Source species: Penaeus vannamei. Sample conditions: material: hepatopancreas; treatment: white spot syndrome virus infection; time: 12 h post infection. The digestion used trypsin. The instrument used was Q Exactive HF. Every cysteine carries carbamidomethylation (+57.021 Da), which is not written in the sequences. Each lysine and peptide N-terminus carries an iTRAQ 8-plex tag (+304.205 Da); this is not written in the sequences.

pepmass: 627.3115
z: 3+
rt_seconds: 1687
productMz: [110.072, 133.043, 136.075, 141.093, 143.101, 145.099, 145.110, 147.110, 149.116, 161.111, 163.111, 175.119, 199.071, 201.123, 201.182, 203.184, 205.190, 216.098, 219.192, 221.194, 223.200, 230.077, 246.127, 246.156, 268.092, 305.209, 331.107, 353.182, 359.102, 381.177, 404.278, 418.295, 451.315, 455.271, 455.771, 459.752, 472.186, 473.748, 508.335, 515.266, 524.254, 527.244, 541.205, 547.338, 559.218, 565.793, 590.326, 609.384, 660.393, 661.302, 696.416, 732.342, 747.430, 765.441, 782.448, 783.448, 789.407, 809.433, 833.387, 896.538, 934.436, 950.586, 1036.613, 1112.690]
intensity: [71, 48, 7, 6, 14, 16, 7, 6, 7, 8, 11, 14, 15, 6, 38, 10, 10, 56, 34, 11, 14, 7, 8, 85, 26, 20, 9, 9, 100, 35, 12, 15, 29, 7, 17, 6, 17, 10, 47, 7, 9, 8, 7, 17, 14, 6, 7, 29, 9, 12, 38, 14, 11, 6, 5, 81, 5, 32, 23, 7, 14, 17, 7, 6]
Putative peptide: IEFDHTTAHYDAR
Assignment confidence: 99%
Formula: C76[13C]7H122N23[15N]O26
Share of listed intensity explained: 28%
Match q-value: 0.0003
Precursor neutral mass: 1878.913 Da
Residues whose order the peaks leave open: F3-D4, H9-D11
Identified fragments:
y2	246.156
imm. H	110.072
b4	809.433
y7	833.387
tag ion	305.209
b2	547.338
b1	418.295
y1	175.119
y6	732.342
y8	934.436
y5	661.302
b5++	473.748
y9-H2O++	527.244
b6-H2O++	515.266
imm. Y	136.075
b7-H2O++	565.793